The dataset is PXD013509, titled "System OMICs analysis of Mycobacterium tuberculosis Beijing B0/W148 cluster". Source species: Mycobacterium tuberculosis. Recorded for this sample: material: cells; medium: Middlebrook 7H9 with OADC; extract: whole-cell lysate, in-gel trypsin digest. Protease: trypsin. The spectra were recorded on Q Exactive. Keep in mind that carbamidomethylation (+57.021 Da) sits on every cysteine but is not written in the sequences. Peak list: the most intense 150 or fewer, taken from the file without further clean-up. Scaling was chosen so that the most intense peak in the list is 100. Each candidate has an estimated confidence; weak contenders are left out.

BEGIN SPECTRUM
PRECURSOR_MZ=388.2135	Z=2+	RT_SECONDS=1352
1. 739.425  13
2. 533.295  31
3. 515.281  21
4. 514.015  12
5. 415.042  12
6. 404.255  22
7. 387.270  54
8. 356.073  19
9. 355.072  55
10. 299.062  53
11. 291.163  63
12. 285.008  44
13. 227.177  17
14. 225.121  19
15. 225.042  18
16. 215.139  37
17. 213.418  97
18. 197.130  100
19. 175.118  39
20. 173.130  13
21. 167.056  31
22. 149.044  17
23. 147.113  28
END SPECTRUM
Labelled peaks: 147.113 -> y1; 215.139 -> a2; 225.121 -> b2-H2O; 291.163 -> y3; 404.255 -> y4; 515.281 -> y5-H2O; 533.295 -> y5
Shortlist: {"ELELGSK": "very strong"}
Chemical formula: C33H58N8O13
Calculated monoisotopic mass: 774.4123 Da
Precursor error: +0.1 ppm
Explained intensity: 27%
Cleavages seen: 4 of 6
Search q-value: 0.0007